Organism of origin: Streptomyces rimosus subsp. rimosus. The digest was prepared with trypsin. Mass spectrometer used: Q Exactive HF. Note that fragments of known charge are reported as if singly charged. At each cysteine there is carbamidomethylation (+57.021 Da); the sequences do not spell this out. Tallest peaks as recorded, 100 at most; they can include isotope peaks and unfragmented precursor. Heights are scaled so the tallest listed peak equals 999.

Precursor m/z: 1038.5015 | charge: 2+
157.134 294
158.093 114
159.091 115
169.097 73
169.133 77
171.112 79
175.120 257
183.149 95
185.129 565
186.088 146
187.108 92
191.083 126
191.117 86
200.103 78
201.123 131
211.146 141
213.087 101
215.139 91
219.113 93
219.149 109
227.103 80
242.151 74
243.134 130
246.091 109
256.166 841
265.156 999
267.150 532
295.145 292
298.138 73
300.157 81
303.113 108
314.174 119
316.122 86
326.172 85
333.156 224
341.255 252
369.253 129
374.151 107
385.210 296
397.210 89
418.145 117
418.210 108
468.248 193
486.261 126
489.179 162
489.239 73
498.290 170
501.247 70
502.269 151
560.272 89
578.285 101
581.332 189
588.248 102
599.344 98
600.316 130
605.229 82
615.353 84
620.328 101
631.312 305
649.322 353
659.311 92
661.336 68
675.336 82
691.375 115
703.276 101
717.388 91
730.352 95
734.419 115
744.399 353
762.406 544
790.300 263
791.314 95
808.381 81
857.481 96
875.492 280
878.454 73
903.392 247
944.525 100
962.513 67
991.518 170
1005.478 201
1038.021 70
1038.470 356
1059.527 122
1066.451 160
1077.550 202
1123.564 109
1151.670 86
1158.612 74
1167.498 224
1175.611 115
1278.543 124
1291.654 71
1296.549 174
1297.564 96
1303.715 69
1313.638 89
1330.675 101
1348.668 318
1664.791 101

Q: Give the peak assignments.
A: a2 (157.134), b2 (185.129), b3 (256.166), y2 (265.156), int GMN (303.113), int AIE (314.174), int NAF (333.156), a4 (341.255), b4 (369.253), int GMNA (374.151), int AAIE (385.210), b5 (498.290), b6-H2O (581.332), b6 (599.344), b7-H2O (744.399), b7 (762.406), b8-H2O (857.481), b8 (875.492), b10 (1077.550), b11-H2O (1158.612), b12 (1291.654), b13 (1348.668), b16 (1664.791)

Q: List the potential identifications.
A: IAAIETYLSDVDGMNAFFV (prob. 0.99)

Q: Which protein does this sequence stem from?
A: RNA polymerase factor sigma-70 (SRIMR7_35105, A0ABY3ZD29), residues 110 to 128.